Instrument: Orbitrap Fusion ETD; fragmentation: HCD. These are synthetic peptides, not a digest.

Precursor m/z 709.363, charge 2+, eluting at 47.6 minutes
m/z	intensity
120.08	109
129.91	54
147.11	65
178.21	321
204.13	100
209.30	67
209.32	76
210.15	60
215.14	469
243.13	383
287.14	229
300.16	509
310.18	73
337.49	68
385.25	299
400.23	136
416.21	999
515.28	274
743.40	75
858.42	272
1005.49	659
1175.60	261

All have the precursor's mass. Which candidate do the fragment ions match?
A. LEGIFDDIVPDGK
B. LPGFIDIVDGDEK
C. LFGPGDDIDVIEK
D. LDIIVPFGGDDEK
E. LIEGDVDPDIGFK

Best fit: A
Matching b and y ions: 10 for A, 1 for B, 1 for C, 1 for D and 2 for E.

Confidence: 99%
Identified fragments: 120.08 is immonium F, 147.11 is y1, 204.13 is y2, 215.14 is a2, 243.13 is b2, 300.16 is b3, 416.21 is y4, 515.28 is y5, 743.40 is y7, 858.42 is y8, 1005.49 is y9, 1175.60 is y11